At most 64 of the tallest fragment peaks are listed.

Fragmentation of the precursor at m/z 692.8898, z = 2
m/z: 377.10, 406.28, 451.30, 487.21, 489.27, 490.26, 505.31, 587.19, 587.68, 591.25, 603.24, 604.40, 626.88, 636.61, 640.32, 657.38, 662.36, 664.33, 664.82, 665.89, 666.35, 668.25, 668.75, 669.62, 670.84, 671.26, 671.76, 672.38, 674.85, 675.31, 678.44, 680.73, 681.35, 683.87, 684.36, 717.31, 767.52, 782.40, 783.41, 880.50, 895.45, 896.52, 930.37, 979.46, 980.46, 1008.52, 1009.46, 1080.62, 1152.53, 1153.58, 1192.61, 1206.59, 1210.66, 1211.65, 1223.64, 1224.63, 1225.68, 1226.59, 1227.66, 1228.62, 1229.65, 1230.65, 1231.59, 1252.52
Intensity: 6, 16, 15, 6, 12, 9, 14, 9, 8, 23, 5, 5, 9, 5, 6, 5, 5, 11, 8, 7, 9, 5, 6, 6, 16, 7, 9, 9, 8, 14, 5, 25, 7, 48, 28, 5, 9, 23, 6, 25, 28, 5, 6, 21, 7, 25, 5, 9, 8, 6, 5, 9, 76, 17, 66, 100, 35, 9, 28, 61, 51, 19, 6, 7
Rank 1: [TMTpro]-TVYNLLSDR (99%)
Chemical formula: C55[13C]7H102N14[15N]2O19
Backbone bonds with an ion: 7 of 8
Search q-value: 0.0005
Observed mass: 1383.765 Da
What each peak is:
377.10,y3
406.28,b1
487.21,b2-H2O
490.26,y4
505.31,b2
603.24,y5
640.32,a3
668.25,b3
683.87,prec-H2O²⁺
717.31,y6
782.40,b4
783.41,b4 isotope
880.50,y7
895.45,b5
896.52,b5 isotope
979.46,y8
980.46,y8 isotope
1008.52,b6
1009.46,b6 isotope
1192.61,b8-H2O
1210.66,b8
1211.65,b8 isotope

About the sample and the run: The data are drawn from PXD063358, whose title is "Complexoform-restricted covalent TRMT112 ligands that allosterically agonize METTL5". Sample from Homo sapiens. Experimental condition: strain: Ramos; material: cells; extract: streptavidin enrichment of probe-labelled proteins (protein-directed ABPP); method: TMT multiplex, MS3, Orbitrap; multiplexed conditions: DMSO or competitors FWG-1A, FWG-1B, FWG-2A, FWG-2B (50 µM, 3 h) followed by alkyne probes FWG-3A, FWG-3B, FWG-4A, FWG-4B (10 µM, 1 h); fraction: 08. Enzymatic digestion was performed using trypsin. The fragmentation method was CID. MS2 resolution: low (0.5 m/z tolerance).